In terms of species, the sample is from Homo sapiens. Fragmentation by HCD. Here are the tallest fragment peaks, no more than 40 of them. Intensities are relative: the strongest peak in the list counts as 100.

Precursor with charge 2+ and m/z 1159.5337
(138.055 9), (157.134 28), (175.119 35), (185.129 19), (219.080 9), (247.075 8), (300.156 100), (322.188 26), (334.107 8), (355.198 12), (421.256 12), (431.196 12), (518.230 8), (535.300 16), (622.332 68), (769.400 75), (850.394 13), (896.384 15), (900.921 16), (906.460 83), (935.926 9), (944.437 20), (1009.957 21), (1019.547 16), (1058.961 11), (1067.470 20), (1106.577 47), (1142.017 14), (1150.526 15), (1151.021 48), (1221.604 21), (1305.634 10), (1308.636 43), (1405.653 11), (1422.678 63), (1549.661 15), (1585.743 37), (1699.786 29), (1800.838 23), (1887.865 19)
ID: AIDMSTNYNSDSLHFSNVFR (99%)
Explained intensity: 96%
Cleavages seen: 18 of 19
Protein: Apolipoprotein B-100 (APOB, P04114)
Residues: 1878-1897
Neutral mass: 2317.053 Da
Stretches of unproven order: A1-I2
Matched peaks: 175.119: y(1), 322.188: y(2), 421.256: y(3), 535.300: y(4), 622.332: y(5), 769.400: y(6), 906.460: y(7), 1019.547: y(8), 1106.577: y(9), 1221.604: y(10), 1308.636: y(11), 1422.678: y(12), 1585.743: y(13), 1699.786: y(14), 850.394: y(14)²⁺, 1800.838: y(15), 900.921: y(15)²⁺, 1887.865: y(16), 944.437: y(16)²⁺, 1009.957: y(17)²⁺, 1067.470: y(18)²⁺, 185.129: b(2), 300.156: b(3), 431.196: b(4), 518.230: b(5), 896.384: b(8), 1549.661: b(14), 1405.653: y(12)-NH3, 935.926: y(16)-NH3²⁺, 1058.961: y(18)-NH3²⁺, 157.134: a(2), 1150.526: prec-H2O²⁺, 1151.021: prec-NH3²⁺, 219.080: int MS, 247.075: int DM, 334.107: int DMS